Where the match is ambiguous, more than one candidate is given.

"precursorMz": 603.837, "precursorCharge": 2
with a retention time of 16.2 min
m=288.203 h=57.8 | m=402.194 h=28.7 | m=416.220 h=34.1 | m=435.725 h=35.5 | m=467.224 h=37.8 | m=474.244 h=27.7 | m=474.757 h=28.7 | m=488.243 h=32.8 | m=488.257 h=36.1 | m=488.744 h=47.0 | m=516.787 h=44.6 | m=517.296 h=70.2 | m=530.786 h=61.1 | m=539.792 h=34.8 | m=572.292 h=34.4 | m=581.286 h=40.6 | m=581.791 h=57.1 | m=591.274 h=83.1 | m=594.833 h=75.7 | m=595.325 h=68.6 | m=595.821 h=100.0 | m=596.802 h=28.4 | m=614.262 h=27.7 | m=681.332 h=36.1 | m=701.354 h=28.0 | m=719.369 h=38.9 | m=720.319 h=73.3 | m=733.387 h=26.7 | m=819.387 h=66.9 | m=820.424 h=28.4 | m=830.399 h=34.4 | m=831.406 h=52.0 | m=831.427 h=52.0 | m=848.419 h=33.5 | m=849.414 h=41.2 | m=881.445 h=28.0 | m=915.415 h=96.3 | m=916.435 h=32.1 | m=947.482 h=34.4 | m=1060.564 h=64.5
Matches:
  KGEEFKEVLK - 0.99
Calculated mass: 1205.6656 Da | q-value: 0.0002 | Neutral mass: 1205.659 Da | Order taken from the database: G2-F5
Annotation:
- 539.792: y9(2+)
- 591.274: b5
- 719.369: b6
- 848.419: b7
- 947.482: b8
- 474.244: b8(2+)
- 1060.564: b9
- 530.786: b9(2+)
- 701.354: b6-H2O
- 830.399: b7-H2O
- 594.833: precursor-H2O(2+)
- 595.325: precursor-NH3(2+)

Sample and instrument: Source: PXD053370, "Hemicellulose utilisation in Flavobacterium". The origin of the sample is Flavobacterium sp. F52. Experimental condition: strain: DSM2064 (UW101); material: whole cells; medium: minimal A medium with xyloglucan. Cleaved with trypsin. Run on Orbitrap Fusion.